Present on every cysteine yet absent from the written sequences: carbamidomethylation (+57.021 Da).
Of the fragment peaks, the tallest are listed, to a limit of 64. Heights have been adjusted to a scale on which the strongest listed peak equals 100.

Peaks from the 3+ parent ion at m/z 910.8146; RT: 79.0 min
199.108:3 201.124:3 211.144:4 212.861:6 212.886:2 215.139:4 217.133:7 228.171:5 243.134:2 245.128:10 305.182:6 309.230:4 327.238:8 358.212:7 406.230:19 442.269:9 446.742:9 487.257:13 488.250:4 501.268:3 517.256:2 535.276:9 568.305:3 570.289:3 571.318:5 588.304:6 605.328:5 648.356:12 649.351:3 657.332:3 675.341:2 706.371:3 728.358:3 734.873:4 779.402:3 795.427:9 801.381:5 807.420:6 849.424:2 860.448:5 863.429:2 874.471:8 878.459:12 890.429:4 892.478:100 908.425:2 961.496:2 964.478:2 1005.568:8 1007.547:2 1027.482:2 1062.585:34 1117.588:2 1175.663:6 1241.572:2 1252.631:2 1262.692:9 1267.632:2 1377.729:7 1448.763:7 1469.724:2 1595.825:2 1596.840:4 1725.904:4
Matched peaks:
y3 +SAK 305.182
y4 +T 406.230
y5 +E 535.276
y6 +L 648.356
y7 +F 795.427
y8 +P 892.478
y8²⁺ 446.742
y9 +I 1005.568
y10 +G 1062.585
y11 +I 1175.663
y12 +S 1262.692
y13 +D 1377.729
y14 +A 1448.763
y15 +F 1595.825
b2 +KV 228.171
b3 +V 327.238
b4 +D 442.269
b5 +Y 605.328
b6 +T 706.371
b7 +T 807.420
b8 +A 878.459
b10²⁺ +KE 568.305
b13²⁺ +FAD 734.873
b16²⁺ +SIG 863.429
y2-NH3 201.124
y5-H2O 517.256
y8-H2O 874.471
b2-NH3 211.144
b3-H2O 309.230
b5-NH3 588.304
b8-H2O 860.448
b10-H2O 1117.588
int(LE-CO) 215.139
int(PF-CO) 217.133
int(LE) 243.134
int(PF) 245.128
int(IPF) 358.212
int(PFLE) 487.257
y15 M+1 1596.840
Putative peptide: KVVDYTTAKEFADSIGIPFLETSAK - 99%
Modified residues: none
Chemical formula: C125H196N28O40
Monoisotopic mass: 2729.4164 Da
Mass error: +2.1 ppm
Matched intensity: 84%
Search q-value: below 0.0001
Protein: Uncharacterized protein (DPMN_097179, A0A9D4LA33)
Protein's organism: Dreissena polymorpha

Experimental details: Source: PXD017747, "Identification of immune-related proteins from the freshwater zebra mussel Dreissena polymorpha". The sample comes from Dreissena polymorpha. Peptides were generated by digestion with trypsin. The instrument used was Q Exactive HF.